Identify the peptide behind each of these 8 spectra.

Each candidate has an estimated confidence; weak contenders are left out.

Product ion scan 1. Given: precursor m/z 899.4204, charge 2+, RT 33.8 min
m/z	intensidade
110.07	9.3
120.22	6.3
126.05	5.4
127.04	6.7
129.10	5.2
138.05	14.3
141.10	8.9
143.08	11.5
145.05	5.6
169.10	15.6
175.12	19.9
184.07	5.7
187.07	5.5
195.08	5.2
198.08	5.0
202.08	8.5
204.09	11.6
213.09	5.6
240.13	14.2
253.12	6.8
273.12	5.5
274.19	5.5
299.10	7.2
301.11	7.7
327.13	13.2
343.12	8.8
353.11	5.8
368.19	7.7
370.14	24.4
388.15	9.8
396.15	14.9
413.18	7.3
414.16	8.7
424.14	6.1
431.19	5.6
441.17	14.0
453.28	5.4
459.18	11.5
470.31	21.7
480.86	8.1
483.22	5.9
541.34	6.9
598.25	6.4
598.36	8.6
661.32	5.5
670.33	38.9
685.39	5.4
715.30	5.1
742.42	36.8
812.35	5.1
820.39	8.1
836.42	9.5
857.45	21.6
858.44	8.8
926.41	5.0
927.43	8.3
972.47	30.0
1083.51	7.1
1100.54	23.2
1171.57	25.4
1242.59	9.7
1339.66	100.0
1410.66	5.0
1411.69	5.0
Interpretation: ADNSAPAAQDDGSGAPVVR
How sure: secure, 99%
Modifications: none
Order not shown by the fragments: A1-D2, P16-V17
Fragment annotation:
m/z 141.10: int(AP-CO)
m/z 143.08: int(AA)
m/z 169.10: int(AP)
m/z 175.12: y1
m/z 184.07: int(NS-H2O)
m/z 187.07: b2
m/z 202.08: int(NS)
m/z 240.13: int(APA)
m/z 273.12: a3
m/z 274.19: y2
m/z 301.11: b3
m/z 368.19: int(PAAQ)
m/z 370.14: b4-H2O
m/z 388.15: b4
m/z 431.19: a5
m/z 441.17: b5-H2O
m/z 453.28: y4-NH3
m/z 459.18: b5
m/z 470.31: y4
m/z 483.22: int(PAAQD)
m/z 541.34: y5
m/z 598.25: int(PAAQDD)
m/z 598.36: y6
m/z 661.32: y14-H2O^2+
m/z 670.33: y14^2+
m/z 685.39: y7
m/z 742.42: y8
m/z 857.45: y9
m/z 972.47: y10
m/z 1083.51: y11-NH3
m/z 1100.54: y11
m/z 1171.57: y12
m/z 1242.59: y13
m/z 1339.66: y14

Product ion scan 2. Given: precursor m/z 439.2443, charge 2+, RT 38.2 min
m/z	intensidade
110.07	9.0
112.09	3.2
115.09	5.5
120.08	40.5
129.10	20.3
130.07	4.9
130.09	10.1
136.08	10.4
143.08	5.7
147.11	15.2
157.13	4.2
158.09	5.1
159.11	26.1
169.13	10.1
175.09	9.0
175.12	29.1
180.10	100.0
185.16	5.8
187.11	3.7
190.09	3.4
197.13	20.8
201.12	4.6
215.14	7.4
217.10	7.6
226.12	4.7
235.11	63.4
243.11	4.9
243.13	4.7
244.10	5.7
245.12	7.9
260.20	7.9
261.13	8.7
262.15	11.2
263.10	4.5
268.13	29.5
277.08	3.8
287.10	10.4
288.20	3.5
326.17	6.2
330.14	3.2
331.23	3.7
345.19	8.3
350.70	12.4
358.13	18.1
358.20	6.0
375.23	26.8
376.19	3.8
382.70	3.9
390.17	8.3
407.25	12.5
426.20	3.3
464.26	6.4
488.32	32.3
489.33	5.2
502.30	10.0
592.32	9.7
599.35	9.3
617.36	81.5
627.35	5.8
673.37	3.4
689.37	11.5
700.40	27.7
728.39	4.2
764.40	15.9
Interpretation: LM[Oxidation]EILSR
How sure: secure, 99%
Modifications: oxidation on M2
Order not shown by the fragments: none
Fragment annotation:
m/z 112.09: imm R-NH3
m/z 158.09: y1-NH3
m/z 175.12: y1
m/z 197.13: b2-CH4SO
m/z 245.12: y2-NH3
m/z 261.13: b2
m/z 262.15: y2
m/z 326.17: b3-CH4SO
m/z 350.70: y6-CH4SO^2+
m/z 375.23: y3
m/z 382.70: y6^2+
m/z 390.17: b3
m/z 407.25: prec-CH4SO^2+
m/z 488.32: y4
m/z 599.35: y5-H2O
m/z 617.36: y5
m/z 700.40: y6-CH4SO
m/z 764.40: y6

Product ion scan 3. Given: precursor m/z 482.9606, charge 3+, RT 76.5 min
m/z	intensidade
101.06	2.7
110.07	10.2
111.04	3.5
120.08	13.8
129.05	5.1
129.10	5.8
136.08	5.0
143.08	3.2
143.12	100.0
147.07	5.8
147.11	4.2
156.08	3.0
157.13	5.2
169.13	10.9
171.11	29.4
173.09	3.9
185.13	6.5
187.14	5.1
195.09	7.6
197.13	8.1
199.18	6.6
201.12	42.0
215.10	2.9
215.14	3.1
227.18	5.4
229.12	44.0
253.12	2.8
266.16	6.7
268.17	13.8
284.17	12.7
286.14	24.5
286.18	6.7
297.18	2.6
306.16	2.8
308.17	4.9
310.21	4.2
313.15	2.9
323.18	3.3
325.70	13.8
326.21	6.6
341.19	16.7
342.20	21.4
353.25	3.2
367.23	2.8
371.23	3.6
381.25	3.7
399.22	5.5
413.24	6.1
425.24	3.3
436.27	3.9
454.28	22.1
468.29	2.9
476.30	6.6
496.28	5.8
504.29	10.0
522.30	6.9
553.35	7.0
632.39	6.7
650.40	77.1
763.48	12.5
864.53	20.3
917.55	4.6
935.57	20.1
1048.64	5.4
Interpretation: AVDLLATLPVLGHK
How sure: secure, 99%
Modifications: none
Order not shown by the fragments: A1-V2
Fragment annotation:
m/z 110.07: imm H
m/z 129.10: y1-H2O
m/z 143.12: a2
m/z 147.11: y1
m/z 157.13: int(LA-CO)
m/z 169.13: int(PV-CO)
m/z 171.11: b2
m/z 173.09: int(AT)
m/z 185.13: int(LA)
m/z 187.14: int(TL-CO)
m/z 195.09: int(GH)
m/z 197.13: int(PV)
m/z 199.18: int(LL-CO)
m/z 201.12: int(DL-CO)
m/z 215.10: int(VD)
m/z 215.14: int(TL)
m/z 227.18: int(LL)
m/z 229.12: int(DL)
m/z 266.16: y2-H2O
m/z 268.17: int(LAT-H2O)
m/z 284.17: y2
m/z 286.14: b3
m/z 286.18: int(LAT)
m/z 308.17: int(LGH)
m/z 310.21: int(LPV)
m/z 323.18: y3-H2O
m/z 325.70: y6^2+
m/z 341.19: y3
m/z 342.20: int(DLL)
m/z 367.23: int(PVLG)
m/z 371.23: a4
m/z 399.22: b4
m/z 413.24: int(DLLA)
m/z 436.27: y4-H2O
m/z 454.28: y4
m/z 468.29: y9^2+
m/z 504.29: int(PVLGH)
m/z 553.35: y5
m/z 650.40: y6
m/z 763.48: y7
m/z 864.53: y8
m/z 917.55: y9-H2O
m/z 935.57: y9
m/z 1048.64: y10

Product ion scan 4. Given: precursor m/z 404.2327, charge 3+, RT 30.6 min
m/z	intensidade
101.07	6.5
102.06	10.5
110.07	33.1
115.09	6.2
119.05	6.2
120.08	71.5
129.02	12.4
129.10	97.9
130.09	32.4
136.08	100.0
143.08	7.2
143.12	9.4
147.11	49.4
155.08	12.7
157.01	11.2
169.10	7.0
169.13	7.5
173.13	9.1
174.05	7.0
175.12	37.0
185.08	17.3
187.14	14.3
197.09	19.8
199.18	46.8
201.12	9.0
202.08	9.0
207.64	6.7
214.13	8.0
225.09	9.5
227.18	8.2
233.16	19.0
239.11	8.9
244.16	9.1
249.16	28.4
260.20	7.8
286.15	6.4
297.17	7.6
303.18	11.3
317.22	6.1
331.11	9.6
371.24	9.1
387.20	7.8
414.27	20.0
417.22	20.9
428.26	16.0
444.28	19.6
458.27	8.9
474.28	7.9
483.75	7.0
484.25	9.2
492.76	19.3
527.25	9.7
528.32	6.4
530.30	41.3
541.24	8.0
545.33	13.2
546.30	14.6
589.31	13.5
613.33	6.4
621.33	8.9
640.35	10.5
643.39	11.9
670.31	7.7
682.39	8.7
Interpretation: LISNTHTPSLK
How sure: secure, 99%
Modifications: none
Protein match: RNA exonuclease 4 (Dmel\CG6833, Q9VUC3)
Order not shown by the fragments: S3-T5, P8-S9
Fragment annotation:
m/z 110.07: imm H
m/z 129.10: y1-H2O
m/z 130.09: y1-NH3
m/z 147.11: y1
m/z 199.18: a2
m/z 214.13: y4-NH3^2+
m/z 227.18: b2
m/z 260.20: y2
m/z 444.28: y4
m/z 483.75: y9-H2O^2+
m/z 492.76: y9^2+
m/z 545.33: y5
m/z 682.39: y6

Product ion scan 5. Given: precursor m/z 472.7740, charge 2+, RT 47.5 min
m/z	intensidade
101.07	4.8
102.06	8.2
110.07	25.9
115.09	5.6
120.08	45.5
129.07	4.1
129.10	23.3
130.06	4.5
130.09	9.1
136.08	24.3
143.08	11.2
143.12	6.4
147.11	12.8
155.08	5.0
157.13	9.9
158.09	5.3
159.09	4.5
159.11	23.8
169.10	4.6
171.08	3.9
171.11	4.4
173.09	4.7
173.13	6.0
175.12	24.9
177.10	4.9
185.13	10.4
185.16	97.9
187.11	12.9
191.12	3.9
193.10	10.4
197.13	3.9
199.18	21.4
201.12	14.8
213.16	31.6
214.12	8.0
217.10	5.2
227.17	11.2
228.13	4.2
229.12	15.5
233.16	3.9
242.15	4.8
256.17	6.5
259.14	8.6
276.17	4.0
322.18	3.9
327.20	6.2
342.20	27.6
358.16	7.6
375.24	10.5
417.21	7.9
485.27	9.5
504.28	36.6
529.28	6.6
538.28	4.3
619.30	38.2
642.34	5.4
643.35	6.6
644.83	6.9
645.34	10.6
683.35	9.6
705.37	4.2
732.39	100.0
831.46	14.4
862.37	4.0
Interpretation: LVLDEVTR
How sure: secure, 99%
Modifications: none
Protein match: Transcription initiation factor TFIID subunit 2 (Taf2, Q24325)
Order not shown by the fragments: none
Fragment annotation:
m/z 102.06: imm E
m/z 158.09: y1-NH3
m/z 173.13: int(VT-CO)
m/z 175.12: y1
m/z 185.16: a2
m/z 201.12: int(VT)
m/z 213.16: b2
m/z 229.12: int(LD)
m/z 259.14: y2-NH3
m/z 276.17: y2
m/z 358.16: int(LDE)
m/z 375.24: y3
m/z 504.28: y4
m/z 619.30: y5
m/z 732.39: y6
m/z 831.46: y7

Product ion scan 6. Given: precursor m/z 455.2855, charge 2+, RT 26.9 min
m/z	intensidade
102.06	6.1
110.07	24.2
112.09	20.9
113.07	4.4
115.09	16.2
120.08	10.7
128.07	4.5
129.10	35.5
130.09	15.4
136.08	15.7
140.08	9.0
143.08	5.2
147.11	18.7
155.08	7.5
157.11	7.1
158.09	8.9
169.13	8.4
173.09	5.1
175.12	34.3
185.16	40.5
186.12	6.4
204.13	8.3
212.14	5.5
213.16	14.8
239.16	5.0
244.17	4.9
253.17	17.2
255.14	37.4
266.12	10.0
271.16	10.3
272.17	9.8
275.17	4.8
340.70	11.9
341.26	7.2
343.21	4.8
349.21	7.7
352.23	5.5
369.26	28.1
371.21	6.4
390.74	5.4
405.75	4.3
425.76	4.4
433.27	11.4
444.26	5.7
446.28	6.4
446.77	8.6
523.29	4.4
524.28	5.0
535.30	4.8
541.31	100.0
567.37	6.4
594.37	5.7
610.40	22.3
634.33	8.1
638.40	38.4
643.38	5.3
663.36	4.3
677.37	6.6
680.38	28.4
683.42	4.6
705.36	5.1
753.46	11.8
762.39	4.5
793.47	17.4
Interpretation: RTPLVAPR
How sure: probable, 95%
Modifications: none
Protein match: GM04379p (c(3)G, Q8MQK7)
Order not shown by the fragments: T2-V5
Fragment annotation:
m/z 112.09: imm R-NH3
m/z 157.11: y1-H2O
m/z 158.09: y1-NH3
m/z 175.12: y1
m/z 255.14: y2-NH3
m/z 272.17: y2
m/z 343.21: y3
m/z 446.28: prec-H2O^2+
m/z 446.77: prec-NH3^2+
m/z 567.37: b5
m/z 610.40: a6
m/z 638.40: b6
m/z 753.46: y7

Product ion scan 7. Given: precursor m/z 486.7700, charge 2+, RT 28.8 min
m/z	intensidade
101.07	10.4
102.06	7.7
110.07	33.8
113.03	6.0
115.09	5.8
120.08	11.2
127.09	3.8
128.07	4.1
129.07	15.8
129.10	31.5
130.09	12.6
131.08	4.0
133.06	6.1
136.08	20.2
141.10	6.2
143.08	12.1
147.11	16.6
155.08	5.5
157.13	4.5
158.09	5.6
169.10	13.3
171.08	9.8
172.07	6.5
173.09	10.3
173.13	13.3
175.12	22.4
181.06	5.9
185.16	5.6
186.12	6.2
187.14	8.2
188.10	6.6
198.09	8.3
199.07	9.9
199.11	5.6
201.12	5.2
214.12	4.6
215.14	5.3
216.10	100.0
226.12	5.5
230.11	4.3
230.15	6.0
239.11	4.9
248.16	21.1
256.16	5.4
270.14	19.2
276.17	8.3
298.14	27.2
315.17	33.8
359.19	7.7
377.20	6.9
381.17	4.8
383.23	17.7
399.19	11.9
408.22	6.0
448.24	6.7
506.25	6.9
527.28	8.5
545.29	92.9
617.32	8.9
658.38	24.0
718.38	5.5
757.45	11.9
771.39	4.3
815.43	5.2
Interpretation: TNVIPAETK
How sure: secure, 99%
Modifications: none
Protein match: MAP/microtubule affinity-regulating kinase 3 (par-1, E1JGN0)
Order not shown by the fragments: T1-N2
Fragment annotation:
m/z 102.06: imm E
m/z 129.10: y1-H2O
m/z 130.09: y1-NH3
m/z 141.10: int(PA-CO)
m/z 147.11: y1
m/z 169.10: int(PA)
m/z 186.12: int(NV-CO)
m/z 188.10: a2
m/z 198.09: b2-H2O
m/z 199.07: b2-NH3
m/z 214.12: int(NV)
m/z 216.10: b2
m/z 230.15: y2-H2O
m/z 248.16: y2
m/z 298.14: b3-NH3
m/z 315.17: b3
m/z 359.19: y3-H2O
m/z 377.20: y3
m/z 399.19: int(PAET)
m/z 448.24: y4
m/z 527.28: y5-H2O
m/z 545.29: y5
m/z 658.38: y6
m/z 757.45: y7

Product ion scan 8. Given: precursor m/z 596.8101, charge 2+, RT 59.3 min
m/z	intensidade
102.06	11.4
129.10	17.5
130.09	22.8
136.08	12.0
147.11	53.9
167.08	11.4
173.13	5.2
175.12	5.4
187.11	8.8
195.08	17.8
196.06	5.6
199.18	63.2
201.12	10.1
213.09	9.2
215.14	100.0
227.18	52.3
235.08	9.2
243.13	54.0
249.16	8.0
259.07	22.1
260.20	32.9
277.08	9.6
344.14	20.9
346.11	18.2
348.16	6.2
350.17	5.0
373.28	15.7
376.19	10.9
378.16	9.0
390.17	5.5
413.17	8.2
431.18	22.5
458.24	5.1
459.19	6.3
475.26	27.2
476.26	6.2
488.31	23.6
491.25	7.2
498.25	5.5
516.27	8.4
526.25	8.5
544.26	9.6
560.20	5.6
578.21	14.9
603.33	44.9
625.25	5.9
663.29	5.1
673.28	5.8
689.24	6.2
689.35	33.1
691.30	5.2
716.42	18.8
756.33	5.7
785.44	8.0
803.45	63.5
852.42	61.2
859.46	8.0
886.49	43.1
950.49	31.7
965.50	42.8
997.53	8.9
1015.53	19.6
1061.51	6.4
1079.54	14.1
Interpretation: IEM[Oxidation]SLDDIIK
How sure: secure, 99%
Modifications: oxidation on M3
Protein match: LD24793p (Ref1, Q9V3E7)
Order not shown by the fragments: I1-E2
Fragment annotation:
m/z 102.06: imm E
m/z 129.10: y1-H2O
m/z 130.09: y1-NH3
m/z 147.11: y1
m/z 173.13: int(SL-CO)
m/z 199.18: int(II-CO)
m/z 201.12: int(SL)
m/z 215.14: a2
m/z 227.18: int(II)
m/z 235.08: int(M[Oxidation]S)
m/z 243.13: b2
m/z 259.07: int(EM[Oxidation]-H2O)
m/z 260.20: y2
m/z 277.08: int(EM[Oxidation])
m/z 344.14: int(LDD)
m/z 348.16: int(M[Oxidation]SL)
m/z 373.28: y3
m/z 390.17: b3
m/z 431.18: int(SLDD)
m/z 459.19: b4-H2O
m/z 488.31: y4
m/z 603.33: y5
m/z 716.42: y6
m/z 785.44: y7-H2O
m/z 803.45: y7
m/z 886.49: y8-CH4SO
m/z 950.49: y8
m/z 1015.53: y9-CH4SO
m/z 1061.51: y9-H2O

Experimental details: The origin of the sample is Drosophila melanogaster. Digestion of the proteins employed trypsin. Fragmentation by HCD; spectra measured on Q Exactive.